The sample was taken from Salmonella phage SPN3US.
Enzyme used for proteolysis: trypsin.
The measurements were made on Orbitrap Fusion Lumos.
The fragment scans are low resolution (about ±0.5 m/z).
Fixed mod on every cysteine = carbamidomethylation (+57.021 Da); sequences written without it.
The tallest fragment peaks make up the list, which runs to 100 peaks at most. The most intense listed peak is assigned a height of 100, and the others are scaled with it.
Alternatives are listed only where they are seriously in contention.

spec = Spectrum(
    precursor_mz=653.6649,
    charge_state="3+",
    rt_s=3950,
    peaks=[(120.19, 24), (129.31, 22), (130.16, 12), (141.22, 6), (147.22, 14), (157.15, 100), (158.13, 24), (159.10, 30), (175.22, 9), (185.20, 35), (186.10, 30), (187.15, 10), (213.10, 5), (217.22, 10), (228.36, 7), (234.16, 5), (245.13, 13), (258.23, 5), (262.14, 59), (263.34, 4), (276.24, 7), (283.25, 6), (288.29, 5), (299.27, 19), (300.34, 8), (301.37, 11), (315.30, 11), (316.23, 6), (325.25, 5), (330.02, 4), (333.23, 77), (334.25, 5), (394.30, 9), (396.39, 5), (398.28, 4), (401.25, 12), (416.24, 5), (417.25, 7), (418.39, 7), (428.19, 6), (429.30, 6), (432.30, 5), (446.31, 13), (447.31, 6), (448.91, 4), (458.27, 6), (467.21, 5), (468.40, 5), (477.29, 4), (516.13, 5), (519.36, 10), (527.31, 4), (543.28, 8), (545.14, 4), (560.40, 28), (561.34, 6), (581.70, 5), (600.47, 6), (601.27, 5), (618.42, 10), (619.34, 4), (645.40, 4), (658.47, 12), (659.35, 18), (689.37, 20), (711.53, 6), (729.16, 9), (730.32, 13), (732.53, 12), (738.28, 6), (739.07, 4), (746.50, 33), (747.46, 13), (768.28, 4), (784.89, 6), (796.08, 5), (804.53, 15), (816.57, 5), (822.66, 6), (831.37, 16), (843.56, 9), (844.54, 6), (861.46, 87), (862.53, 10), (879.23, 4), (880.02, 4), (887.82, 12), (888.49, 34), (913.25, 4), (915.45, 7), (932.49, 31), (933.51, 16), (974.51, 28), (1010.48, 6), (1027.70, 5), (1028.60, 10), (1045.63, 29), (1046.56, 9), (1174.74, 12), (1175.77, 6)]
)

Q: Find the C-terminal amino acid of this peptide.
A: Lysine (K).

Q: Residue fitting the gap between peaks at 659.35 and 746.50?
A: The match is serine (S): gap 87.15, residue mass 87.03.

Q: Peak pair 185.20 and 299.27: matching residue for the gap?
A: Peak-to-peak difference 114.07; matches asparagine (N), residue mass 114.04.

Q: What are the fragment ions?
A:
y_1 147.22
a_2 157.15
immonium W 159.10
b_2 185.20
y_2-H2O 258.23
y_2 276.24
b_3 299.27
y_3-H2O 315.30
y_3 333.23
y_4 446.31
y_5 560.40
y_5 isotope 561.34
y_6 659.35
y_13-H2O²⁺ 729.16
y_7 746.50
y_7 isotope 747.46
y_15²⁺ 831.37
y_8 932.49
y_8 isotope 933.51
y_9-NH3 1028.60
y_9 1045.63
y_9 isotope 1046.56
y_10 1174.74
y_10 isotope 1175.77

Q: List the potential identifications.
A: ALNADDGKEIWSVNLGEK (99%)

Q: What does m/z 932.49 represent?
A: The peak at m/z 932.49 comes from y_8, that is, the last 8 residues (WSVNLGEK), charge 1+.

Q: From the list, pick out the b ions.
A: b2 and b3.

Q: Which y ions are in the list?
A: y1, y2, y3, y4, y5, y6, y7, y8, y9, y10 and y15.

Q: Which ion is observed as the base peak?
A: m/z: 157.15 | Ion: a_2 | Description: the first 2 residues (AL), charge 1+, minus CO